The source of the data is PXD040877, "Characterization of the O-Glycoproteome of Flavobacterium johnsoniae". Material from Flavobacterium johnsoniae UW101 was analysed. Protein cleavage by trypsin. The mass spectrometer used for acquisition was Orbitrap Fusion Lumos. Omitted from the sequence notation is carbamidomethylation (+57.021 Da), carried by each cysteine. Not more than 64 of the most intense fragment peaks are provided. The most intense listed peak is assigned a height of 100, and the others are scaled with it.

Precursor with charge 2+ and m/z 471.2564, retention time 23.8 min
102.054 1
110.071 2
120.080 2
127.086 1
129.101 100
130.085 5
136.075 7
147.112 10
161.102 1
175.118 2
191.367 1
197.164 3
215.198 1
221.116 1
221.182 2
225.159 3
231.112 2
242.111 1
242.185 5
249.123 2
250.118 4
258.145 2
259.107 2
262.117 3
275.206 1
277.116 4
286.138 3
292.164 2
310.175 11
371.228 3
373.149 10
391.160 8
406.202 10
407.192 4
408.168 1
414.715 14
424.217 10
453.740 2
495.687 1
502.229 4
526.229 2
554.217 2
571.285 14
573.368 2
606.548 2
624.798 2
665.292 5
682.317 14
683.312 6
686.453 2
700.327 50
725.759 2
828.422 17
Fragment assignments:
* 147.11 = y1
* 310.18 = y2
* 424.22 = y3
* 571.29 = y4
* 700.33 = y5
* 828.42 = y6
* 414.72 = y6++
* 242.19 = b2
* 371.23 = b3
* 129.10 = y1-H2O
* 130.09 = y1-NH3
* 292.16 = y2-H2O
* 407.19 = y3-NH3
* 682.32 = y5-H2O
* 406.20 = y6-NH3++
* 225.16 = b2-NH3
* 249.12 = EF-CO internal
* 258.15 = KE internal
* 259.11 = EF-H2O internal
* 262.12 = FN internal
* 277.12 = EF internal
* 373.15 = EFN-H2O internal
* 391.16 = EFN internal
* 102.05 = Imm-E
* 120.08 = Imm-F
* 136.08 = Imm-Y
Proposed sequence: LKEFNYK
Assignment confidence: 99%
Mods: none
Intensity explained: 84%
Protein: Cell division protein FtsZ (ftsZ, A5FIX1)
Organism: Flavobacterium johnsoniae
Measured neutral mass: 940.498 Da
Stretches of unproven order: none